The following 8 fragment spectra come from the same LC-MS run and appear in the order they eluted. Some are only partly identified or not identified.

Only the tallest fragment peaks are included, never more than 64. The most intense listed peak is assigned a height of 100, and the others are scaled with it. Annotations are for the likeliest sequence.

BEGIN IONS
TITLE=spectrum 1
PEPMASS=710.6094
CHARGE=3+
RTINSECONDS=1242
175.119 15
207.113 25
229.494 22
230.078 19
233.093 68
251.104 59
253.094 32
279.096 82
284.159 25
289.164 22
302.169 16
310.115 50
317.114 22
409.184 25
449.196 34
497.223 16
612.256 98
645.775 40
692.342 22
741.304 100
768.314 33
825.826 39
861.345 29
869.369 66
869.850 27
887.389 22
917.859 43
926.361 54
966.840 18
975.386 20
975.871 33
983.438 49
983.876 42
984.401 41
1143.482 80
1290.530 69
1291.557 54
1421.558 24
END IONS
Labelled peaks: 175.119 = y1, 289.164 = y2, 449.196 = y3, 612.256 = y4, 741.304 = y5, 983.438 = y7, 1143.482 = y8, 1290.530 = y9, 645.775 = y9++, 1421.558 = y10, 768.314 = y11++, 825.826 = y12++, 926.361 = y14++, 983.876 = y15++, 279.096 = b2, 917.859 = y14-NH3++, 251.104 = a2, 230.078 = internal DN
Rank 1: YDNSDNMFC(+57.02)NKEYC(+57.02)NR
Match probability: 99%
Bond coverage: 13 of 15

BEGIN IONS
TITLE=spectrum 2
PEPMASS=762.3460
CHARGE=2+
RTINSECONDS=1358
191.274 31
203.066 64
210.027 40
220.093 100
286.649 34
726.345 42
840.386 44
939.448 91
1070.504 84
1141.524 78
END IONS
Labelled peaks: 220.093 = y2, 726.345 = b7, 840.386 = b8, 939.448 = b9, 1070.504 = b10, 1141.524 = b11, 203.066 = y2-NH3
Rank 1: ALDTSHTNVMAYSN
Match probability: 90%
Bond coverage: 6 of 13

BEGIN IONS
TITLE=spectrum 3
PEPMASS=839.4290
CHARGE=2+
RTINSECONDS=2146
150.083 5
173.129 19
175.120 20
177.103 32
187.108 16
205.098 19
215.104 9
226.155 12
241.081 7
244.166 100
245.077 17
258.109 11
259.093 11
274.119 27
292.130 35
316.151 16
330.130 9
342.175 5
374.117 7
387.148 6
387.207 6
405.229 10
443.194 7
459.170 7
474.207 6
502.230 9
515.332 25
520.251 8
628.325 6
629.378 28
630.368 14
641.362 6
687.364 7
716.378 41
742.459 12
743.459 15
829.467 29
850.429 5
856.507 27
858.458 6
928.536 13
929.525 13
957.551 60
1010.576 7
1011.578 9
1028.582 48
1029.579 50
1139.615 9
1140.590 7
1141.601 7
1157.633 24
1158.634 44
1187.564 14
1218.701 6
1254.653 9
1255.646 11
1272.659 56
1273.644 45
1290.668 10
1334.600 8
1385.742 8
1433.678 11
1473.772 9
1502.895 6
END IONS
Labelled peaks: 175.120 = y1, 515.332 = y5, 629.378 = y6, 742.459 = y7, 856.507 = y8, 957.551 = y9, 1028.582 = y10, 1157.633 = y11, 1272.659 = y12, 1385.742 = y13, 205.098 = b2, 292.130 = b3, 1010.576 = y10-H2O, 1139.615 = y11-H2O, 1254.653 = y12-H2O, 628.325 = y12-NH3++, 274.119 = b3-H2O, 387.207 = b4-H2O, 502.230 = b5-H2O, 177.103 = a2, 245.077 = internal DE, 316.151 = internal SLD, 743.459 = y7 13C, 1011.578 = y10-H2O 13C, 1029.579 = y10 13C, 1158.634 = y11 13C, 1255.646 = y12-H2O 13C
Rank 1: GFSLDEATNLNGGLLR picked at isotope +1
Match probability: 85%
Bond coverage: 11 of 15

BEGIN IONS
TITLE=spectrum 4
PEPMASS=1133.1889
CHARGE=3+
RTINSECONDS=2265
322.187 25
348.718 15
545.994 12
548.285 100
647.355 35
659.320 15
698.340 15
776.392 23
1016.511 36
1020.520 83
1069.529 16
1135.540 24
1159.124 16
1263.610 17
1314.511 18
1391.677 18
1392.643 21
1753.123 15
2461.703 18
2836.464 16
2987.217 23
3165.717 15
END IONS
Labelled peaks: 322.187 = y2, 548.285 = y4, 647.355 = y5, 776.392 = y6, 1020.520 = y8, 1135.540 = y9, 1263.610 = y10, 1391.677 = y11
Rank 1: VFKDVFTNDEVC(+57.02)SDSYVQQDPFEVPEFR picked at isotope +1
Match probability: 85%
Bond coverage: 8 of 27

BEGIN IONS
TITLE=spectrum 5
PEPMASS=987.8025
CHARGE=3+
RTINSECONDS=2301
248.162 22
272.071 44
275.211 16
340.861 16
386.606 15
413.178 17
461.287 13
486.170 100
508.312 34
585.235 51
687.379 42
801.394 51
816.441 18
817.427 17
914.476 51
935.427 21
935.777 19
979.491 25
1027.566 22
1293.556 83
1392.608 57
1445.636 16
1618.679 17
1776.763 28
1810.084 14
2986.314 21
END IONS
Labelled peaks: 275.211 = y2, 461.287 = y3, 687.379 = y5, 816.441 = y6, 979.491 = y7, 1618.679 = y13, 1776.763 = y15
Rank 1: GTPPC(+57.02)YIGIILGTGSN(+0.98)GC(+57.02)YYEPEWKK
Match probability: 90%
Bond coverage: 7 of 25

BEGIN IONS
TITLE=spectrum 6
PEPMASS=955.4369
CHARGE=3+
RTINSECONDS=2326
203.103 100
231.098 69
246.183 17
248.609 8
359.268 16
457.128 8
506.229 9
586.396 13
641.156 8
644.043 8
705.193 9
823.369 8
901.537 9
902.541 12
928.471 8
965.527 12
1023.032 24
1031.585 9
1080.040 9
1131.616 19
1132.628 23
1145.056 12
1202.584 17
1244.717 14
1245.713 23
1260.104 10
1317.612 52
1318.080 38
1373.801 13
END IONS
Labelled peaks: 246.183 = y2, 359.268 = y3, 902.541 = y8, 1031.585 = y9, 1132.628 = y10, 1245.713 = y11, 1373.801 = y12, 965.527 = y16++, 1023.032 = y17++, 1145.056 = y19++, 1202.584 = y20++, 1260.104 = y21++, 1317.612 = y22++, 231.098 = b2, 203.103 = a2
Rank 1: TEDDDEDDYTEYKLTESIDN(+0.98)ILVK
Match probability: 30%

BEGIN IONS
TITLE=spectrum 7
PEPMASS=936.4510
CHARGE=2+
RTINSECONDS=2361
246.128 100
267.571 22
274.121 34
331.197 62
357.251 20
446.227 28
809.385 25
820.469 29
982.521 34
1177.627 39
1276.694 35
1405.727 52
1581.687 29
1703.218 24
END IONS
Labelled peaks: 331.197 = y3, 446.227 = y4, 982.521 = y8, 274.121 = b2, 246.128 = a2
Rank 1: C(+57.02)LQDDSGIYFILDPSK picked at isotope +1
Match probability: 90%
Bond coverage: 4 of 15

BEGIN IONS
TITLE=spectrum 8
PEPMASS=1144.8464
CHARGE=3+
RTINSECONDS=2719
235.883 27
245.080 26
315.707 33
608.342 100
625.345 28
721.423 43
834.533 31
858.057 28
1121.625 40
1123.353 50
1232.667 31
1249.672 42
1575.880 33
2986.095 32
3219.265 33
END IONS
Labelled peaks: 608.342 = y5, 721.423 = y6, 1121.625 = y10, 1249.672 = y11, 625.345 = y11++, 1575.880 = y15, 1123.353 = b9-NH3
Rank 1: QMDDDEENYDEDDEIGGLVQSAEIISFNKL picked at isotope +1
Match probability: 60%

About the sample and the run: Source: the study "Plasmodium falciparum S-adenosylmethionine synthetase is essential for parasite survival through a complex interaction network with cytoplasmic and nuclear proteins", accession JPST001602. Recorded for this sample: organism: Plasmodium falciparum; strain: NF54; extract: streptavidin pull-down of biotinylated proteins; method: nanoLC-MS/MS Orbitrap Exploris 480 DDA positive mode. Proteins were cut into peptides with trypsin. Fragmentation by HCD.